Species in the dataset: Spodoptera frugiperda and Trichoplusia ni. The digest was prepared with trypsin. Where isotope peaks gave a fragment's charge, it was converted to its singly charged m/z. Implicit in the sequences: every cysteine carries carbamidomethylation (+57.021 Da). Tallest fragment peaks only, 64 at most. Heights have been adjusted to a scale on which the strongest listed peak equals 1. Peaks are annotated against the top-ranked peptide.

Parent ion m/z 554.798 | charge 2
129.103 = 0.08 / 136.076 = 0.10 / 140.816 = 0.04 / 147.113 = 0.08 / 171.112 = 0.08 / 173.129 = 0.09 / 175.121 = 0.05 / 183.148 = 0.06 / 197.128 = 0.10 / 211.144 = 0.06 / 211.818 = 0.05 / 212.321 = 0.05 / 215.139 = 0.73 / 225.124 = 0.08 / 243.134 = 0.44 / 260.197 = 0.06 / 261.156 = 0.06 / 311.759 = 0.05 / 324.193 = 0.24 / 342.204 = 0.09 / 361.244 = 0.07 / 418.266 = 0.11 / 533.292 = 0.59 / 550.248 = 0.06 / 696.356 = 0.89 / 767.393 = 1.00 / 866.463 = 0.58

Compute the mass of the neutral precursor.
Take the m/z, subtract 1.00728, multiply what remains by 2, and you get 1107.581 Da.

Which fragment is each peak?
129.103: y1-H2O; 136.076: immonium Y; 147.113: y1; 171.112: int VA; 215.139: a2; 225.124: b2-H2O; 243.134: b2; 260.197: y2; 324.193: b3-H2O; 342.204: b3; 361.244: y3; 418.266: y4; 533.292: y5; 696.356: y6; 767.393: y7; 866.463: y8

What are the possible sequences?
1) ELVAYN[+0.9840]GTLK (secure, 99%)

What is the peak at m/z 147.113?
The ion y1 accounts for m/z 147.113: the last residue (K), charge 1+.